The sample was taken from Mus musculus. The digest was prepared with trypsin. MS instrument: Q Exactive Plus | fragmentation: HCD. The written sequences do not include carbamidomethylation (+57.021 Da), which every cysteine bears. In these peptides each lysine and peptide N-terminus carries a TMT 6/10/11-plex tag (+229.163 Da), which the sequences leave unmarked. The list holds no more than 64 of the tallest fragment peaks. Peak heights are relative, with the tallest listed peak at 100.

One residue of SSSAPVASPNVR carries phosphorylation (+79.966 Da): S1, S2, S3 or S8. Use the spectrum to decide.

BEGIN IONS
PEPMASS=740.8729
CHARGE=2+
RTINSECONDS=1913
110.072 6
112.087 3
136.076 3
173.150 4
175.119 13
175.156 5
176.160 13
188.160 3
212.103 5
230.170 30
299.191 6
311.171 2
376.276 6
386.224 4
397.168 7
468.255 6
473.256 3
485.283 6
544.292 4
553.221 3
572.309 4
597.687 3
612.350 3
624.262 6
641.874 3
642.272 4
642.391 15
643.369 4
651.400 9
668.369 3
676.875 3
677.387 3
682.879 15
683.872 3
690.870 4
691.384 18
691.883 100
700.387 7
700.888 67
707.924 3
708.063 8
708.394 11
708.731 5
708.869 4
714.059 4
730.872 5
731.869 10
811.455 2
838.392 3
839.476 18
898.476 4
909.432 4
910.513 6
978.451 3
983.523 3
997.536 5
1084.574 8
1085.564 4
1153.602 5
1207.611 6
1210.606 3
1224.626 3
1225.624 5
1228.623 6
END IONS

Assigned site S1: S(+79.97)SSAPVASPNVR. The ion evidence from b1 at 397.168 and y11 at 1084.574 matches a modified S1 and not a modification on S2. Looking at b1 at 397.168, y10 at 997.536 and y11 at 1084.574, the match is with S1, not with S3. Ion(s) b1 at 397.168, y8 at 839.476 and y11 at 1084.574: match for S1, no match for S8.

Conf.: 99%
Fragment ions: prec-H3PO4++ = 691.883; whole tag = 230.170; y8 = 839.476; y1 = 175.119; prec-H2O++ = 731.869; y11 = 1084.574; b1 = 397.168; y4-NH3 = 468.255; y4 = 485.283; b4-H2O = 624.262; y9 = 910.513; int. PN = 212.103; y10 = 997.536; y5 = 572.309; b8-H3PO4 = 898.476; b4-H3PO4 = 544.292; b4 = 642.272; b7 = 909.432; b2-H3PO4 = 386.224; b3-H3PO4 = 473.256; b3-H2O = 553.221; b8-H2O = 978.451; b6 = 838.392; imm R-NH3 = 112.087; int. PNV = 311.171; b7-H3PO4 = 811.455